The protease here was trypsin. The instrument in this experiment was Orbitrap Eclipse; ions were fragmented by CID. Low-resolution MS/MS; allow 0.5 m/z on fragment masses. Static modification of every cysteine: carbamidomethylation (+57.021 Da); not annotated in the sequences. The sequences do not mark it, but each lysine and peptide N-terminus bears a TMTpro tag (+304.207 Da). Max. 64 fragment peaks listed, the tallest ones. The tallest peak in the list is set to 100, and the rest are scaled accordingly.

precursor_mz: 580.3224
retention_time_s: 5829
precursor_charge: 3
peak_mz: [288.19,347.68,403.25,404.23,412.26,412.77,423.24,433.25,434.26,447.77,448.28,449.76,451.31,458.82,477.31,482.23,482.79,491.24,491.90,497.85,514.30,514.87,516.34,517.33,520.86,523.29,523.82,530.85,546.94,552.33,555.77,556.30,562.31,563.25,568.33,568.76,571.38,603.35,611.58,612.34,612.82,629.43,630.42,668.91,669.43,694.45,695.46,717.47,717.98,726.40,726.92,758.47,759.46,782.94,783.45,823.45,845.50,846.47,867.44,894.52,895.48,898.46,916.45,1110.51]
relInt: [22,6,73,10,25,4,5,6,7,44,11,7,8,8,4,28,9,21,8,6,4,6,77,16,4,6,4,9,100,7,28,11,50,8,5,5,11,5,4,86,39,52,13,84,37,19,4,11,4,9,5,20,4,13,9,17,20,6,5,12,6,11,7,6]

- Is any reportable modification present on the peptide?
  Negative.

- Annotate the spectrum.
  288.19 y2 +LR, 403.25 y3 +D, 516.34 y4 +L, 629.43 y5 +L, 758.47 y6 +E, 845.50 y7 +S, 423.24 y7²⁺, 916.45 y8 +A, 458.82 y8²⁺, 523.29 y9²⁺ +E, 434.26 b1 +E, 694.45 b3 +FI, 823.45 b4 +E, 412.26 b4²⁺, 894.52 b5 +A, 447.77 b5²⁺, 491.24 b6²⁺ +S, 1110.51 b7 +E, 555.77 b7²⁺, 612.34 b8²⁺ +L, 668.91 b9²⁺ +L, 726.40 b10²⁺ +D, 782.94 b11²⁺ +L, 449.76 y8-H2O²⁺, 514.30 y9-H2O²⁺, 482.23 b6-H2O²⁺, 546.94 b7-H2O²⁺, 603.35 b8-H2O²⁺, 717.47 b10-H2O²⁺, 404.23 y3 iso1, 517.33 y4 iso1, 630.42 y5 iso1, 695.46 b3 iso1, 759.46 y6 iso1, 846.47 y7 iso1, 895.48 b5 iso1

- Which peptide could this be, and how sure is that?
  EFIEASELLDLR
Posterior probability: 99%

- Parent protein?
  Phenylalanine-4-hydroxylase (KY5_0293, A0A291Q0Q3), residues 86 to 97.